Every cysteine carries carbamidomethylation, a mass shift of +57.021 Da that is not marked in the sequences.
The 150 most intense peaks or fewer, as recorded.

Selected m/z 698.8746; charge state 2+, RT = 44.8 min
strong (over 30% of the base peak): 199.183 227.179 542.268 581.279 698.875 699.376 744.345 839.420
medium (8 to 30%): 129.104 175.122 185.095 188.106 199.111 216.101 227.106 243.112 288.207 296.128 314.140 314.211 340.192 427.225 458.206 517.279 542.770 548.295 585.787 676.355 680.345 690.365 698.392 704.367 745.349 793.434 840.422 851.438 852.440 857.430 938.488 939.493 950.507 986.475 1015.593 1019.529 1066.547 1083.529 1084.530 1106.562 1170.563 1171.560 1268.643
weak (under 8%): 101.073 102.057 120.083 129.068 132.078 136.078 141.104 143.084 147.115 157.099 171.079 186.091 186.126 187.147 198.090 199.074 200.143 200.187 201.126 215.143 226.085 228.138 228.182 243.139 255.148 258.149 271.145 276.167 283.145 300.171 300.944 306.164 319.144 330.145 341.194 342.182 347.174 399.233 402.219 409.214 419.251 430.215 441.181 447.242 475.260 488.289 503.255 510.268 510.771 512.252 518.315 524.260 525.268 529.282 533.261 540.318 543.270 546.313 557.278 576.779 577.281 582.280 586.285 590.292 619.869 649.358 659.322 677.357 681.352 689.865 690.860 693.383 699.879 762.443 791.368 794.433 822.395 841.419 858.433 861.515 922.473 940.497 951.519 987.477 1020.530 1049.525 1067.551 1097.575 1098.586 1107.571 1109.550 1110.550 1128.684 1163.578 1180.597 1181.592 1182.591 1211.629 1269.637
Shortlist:
#1 KGNFVFSEAELR | very strong
Chemical formula: C63H97N17O19; Calculated mass: 1395.7147 Da; Mass error: +14.3 ppm; Explained intensity: 28%; Bond coverage: 9 of 11; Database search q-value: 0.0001; Protein match: PF03932 family protein CutC (cutC, A0A1D2LQ14); Neutral mass: 1395.735 Da; Order not fixed by the main ion series: S7-E8, A9-E10
Annotated peaks:
102.06 imm E
120.08 imm F
175.12 y1
186.13 b2
283.15 b3-17
288.21 y2
300.17 b3
430.22 b4-17
447.24 b4
488.29 y4
518.32 a5
529.28 b5-17
546.31 b5
676.36 b6-17
677.36 b6-17 isotope
689.87 parent-18^2+
690.37 parent-17^2+
690.86 parent-17^2+ isotope
693.38 b6
698.88 parent^2+
699.38 parent^2+ isotope
699.88 parent^2+ 2nd isotope
704.37 y6
851.44 y7
852.44 y7 isotope
950.51 y8
1097.58 y9
1098.59 y9 isotope
1109.55 b10
1110.55 b10 isotope
1211.63 y10
1268.64 y11
1269.64 y11 isotope
Another precursor seems to contribute: NTNQVYQEIMR, 2+, precursor 698.35. Ions: b2 216.10, y2 306.16, b3 330.15, y3 419.25, b4 458.21, y4 548.30, b5 557.28, y6 839.42, y7 938.49, y8 1066.55, y9 1180.60

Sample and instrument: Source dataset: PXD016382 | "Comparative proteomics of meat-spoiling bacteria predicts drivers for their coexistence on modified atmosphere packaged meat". Recorded for this sample: material: bacterial cells; medium: meat simulation medium; time: exponential growth phase. The peptides come from proteins digested with trypsin. The fragmentation method was HCD, and the measurements were made on Q Exactive HF-X.